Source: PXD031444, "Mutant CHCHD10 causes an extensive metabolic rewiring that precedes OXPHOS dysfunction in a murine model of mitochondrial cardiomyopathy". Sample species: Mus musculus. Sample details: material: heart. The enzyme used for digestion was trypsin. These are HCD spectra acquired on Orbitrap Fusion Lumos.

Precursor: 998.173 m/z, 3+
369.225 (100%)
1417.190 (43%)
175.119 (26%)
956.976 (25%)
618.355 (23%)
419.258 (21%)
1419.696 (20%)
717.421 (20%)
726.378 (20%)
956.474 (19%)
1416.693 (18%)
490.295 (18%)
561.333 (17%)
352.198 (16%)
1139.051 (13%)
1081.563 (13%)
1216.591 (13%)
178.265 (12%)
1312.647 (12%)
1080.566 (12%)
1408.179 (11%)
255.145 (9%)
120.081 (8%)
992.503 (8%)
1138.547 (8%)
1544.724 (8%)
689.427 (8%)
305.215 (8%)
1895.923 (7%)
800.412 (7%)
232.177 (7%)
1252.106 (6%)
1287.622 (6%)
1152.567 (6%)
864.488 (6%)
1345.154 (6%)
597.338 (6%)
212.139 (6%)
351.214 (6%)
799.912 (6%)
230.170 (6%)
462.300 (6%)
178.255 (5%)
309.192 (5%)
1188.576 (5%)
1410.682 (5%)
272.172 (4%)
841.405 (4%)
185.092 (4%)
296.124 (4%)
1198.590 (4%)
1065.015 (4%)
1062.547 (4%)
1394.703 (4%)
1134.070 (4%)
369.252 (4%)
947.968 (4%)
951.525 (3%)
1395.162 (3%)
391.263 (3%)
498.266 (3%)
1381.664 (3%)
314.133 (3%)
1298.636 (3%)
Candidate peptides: unknown